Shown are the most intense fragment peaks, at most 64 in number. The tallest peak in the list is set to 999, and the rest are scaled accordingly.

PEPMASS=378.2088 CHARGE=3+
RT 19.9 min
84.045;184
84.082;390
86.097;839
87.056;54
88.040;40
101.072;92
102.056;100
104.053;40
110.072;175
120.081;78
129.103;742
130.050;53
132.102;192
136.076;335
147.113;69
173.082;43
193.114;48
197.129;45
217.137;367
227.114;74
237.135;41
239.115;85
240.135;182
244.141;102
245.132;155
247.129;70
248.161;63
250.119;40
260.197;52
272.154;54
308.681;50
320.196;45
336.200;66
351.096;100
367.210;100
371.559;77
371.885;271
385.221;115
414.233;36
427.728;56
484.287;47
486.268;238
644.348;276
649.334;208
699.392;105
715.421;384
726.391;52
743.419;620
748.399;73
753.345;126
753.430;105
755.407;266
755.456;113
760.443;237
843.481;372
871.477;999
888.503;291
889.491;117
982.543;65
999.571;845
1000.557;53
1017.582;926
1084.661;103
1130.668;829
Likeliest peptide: SRIEYVHTK
Estimated confidence: 99%
Alternative assignments: none close
PTMs: none
Formula: C50H81N15O15
Calculated mass: 1131.6037 Da
Error: +0.8 ppm
Explained intensity: 37%
Backbone bonds with an ion: 6 of 8
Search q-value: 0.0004
Order not shown by the fragments: S1-R2, I3-E4
Peak labels:
  84.045 E-H2O immonium
  84.082 K-NH3 immonium
  86.097 L/I immonium
  102.056 E immonium
  110.072 H immonium
  129.103 y1-H2O
  136.076 Y immonium
  147.113 y1
  193.114 y3++
  227.114 b2-NH3
  244.141 b2
  248.161 y2
  367.210 y3-H2O
  385.221 y3
  484.287 y4
  486.268 b4
  649.334 b5
  748.399 b6
  871.477 y7-H2O

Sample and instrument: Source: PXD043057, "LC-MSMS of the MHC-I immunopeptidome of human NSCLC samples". organism=Homo sapiens. Experimental condition: material: lung tumor tissue; clinical group: non-small cell lung carcinoma; extract: MHC class I immunoprecipitation (W6/32), eluted peptides. Digestion: none; peptides measured without protease treatment. The data come from orbitrap.